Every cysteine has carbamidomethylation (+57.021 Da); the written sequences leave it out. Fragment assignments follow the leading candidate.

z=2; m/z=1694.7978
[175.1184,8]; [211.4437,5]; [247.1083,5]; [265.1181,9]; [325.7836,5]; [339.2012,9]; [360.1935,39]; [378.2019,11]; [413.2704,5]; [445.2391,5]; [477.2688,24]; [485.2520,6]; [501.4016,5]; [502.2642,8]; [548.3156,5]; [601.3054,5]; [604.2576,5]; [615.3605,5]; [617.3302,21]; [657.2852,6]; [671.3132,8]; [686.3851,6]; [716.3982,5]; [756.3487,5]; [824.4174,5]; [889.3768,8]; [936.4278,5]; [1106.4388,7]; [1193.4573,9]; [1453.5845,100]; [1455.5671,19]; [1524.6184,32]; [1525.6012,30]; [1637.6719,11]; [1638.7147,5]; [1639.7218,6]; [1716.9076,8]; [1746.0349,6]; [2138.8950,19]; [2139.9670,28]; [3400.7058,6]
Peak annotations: 175.1184 (y1) | 247.1083 (b2-H2O) | 265.1181 (b2) | 339.2012 (int PLQ) | 360.1935 (b3-H2O) | 378.2019 (b3) | 477.2688 (b4) | 485.2520 (y3) | 502.2642 (int PLQY) | 671.3132 (y5) | 686.3851 (int PLQYLA) | 716.3982 (b7-H2O) | 889.3768 (y7) | 1106.4388 (y9) | 1193.4573 (y10) | 1453.5845 (y12) | 1524.6184 (y13)
Ranking:
1) YTIVVSATASDAAPLQYLAPYSGCSMGEYFR [90%]
PTMs: only the fixed ones
Molecular formula: C152H226N36O48S2
Mass error: +0.6 ppm
Share of listed intensity explained: 56%
Bond coverage: 11 of 30
Protein's organism: Homo sapiens
Residues whose order the peaks leave open: Y1-T2, V5-L18, P20-Y21, G23-C24, S25-M26, G27-E28, Y29-F30

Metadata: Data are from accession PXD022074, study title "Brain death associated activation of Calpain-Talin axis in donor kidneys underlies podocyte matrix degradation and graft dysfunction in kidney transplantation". The sample was prepared from Homo sapiens. Sample details: run type: fraction series; material: kidney cortex biopsy, pooled; fraction: gel slice 13. Digested with trypsin. Note that the instrument was Q Exactive HF.